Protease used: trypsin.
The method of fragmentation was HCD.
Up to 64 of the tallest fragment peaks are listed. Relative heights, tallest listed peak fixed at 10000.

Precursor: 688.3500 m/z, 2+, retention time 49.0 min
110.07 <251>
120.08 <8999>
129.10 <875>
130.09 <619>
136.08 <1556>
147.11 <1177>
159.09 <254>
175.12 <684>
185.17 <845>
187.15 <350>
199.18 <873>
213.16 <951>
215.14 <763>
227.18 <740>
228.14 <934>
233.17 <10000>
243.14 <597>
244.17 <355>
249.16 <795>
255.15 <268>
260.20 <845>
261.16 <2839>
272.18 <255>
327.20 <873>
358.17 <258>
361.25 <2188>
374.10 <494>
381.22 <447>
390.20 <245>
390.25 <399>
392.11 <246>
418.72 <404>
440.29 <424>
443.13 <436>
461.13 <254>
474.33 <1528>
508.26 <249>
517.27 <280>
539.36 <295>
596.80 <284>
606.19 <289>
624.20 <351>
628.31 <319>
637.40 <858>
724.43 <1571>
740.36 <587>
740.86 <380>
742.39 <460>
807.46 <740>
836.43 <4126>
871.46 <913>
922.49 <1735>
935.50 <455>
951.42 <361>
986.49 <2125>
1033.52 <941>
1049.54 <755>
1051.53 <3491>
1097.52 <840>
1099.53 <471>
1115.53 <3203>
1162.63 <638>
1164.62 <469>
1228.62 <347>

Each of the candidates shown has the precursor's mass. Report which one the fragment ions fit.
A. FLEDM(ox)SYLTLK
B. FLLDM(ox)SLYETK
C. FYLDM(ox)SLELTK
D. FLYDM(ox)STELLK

Answer: A

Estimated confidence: 99%
Explained peaks: 120.08 = imm. F, 129.10 = y1-18, 130.09 = y1-17, 136.08 = imm. Y, 147.11 = y1, 187.15 = internal-LT-28, 215.14 = internal-LT, 233.17 = a2, 243.14 = internal-LE, 260.20 = y2, 261.16 = b2, 358.17 = internal-LED, 361.25 = y3, 374.10 = internal-EDM(ox)-18, 390.20 = b3, 392.11 = internal-EDM(ox), 474.33 = y4, 637.40 = y5, 724.43 = y6, 807.46 = y7-64, 871.46 = y7, 922.49 = y8-64, 986.49 = y8, 1051.53 = y9-64, 1097.52 = y9-18, 1115.53 = y9, 1164.62 = y10-64, 1228.62 = y10